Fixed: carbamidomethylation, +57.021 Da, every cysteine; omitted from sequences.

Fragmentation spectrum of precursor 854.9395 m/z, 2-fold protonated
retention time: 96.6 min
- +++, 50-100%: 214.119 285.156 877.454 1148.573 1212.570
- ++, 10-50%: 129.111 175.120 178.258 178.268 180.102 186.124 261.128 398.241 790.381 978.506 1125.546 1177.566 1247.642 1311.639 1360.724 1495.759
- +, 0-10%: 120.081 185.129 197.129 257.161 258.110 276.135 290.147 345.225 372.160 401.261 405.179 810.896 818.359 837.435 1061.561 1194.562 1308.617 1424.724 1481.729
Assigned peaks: 175.120: y1; 185.129: internal AI; 186.124: a2; 214.119: b2; 257.161: a3; 285.156: b3; 345.225: y3; 398.241: b4; 877.454: y8; 978.506: y9; 1125.546: y10; 1148.573: y11-CH4SO; 1194.562: y11-H2O; 1212.570: y11; 1247.642: y12-CH4SO; 1311.639: y12; 1360.724: y13-CH4SO; 1424.724: y13; 1495.759: y14
Best candidate: NVAIVSM[Oxidation]TPTGNYAVR, probability 99%
PTMs: oxidation on M7 | Precursor mass error: +1.8 ppm | Intensity explained: 74% | Bonds covered: 9 of 15 | Protein: Hypothetical conserved protein (RHE_CH02391, Q2K7L5) | Species: Rhizobium etli | Measured neutral mass: 1707.864 Da | Residues the ladder does not order: N1-V2, P9-Y13, A14-V15

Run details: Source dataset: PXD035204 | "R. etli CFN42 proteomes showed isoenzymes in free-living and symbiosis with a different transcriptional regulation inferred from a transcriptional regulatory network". Derived from Rhizobium etli CFN 42. Experimental condition: strain: CFN42; material: bacteroids from root nodules; setting: symbiosis with Phaseolus vulgaris; time: 18 days post-inoculation. Protease used: trypsin. Acquired on LTQ with HCD.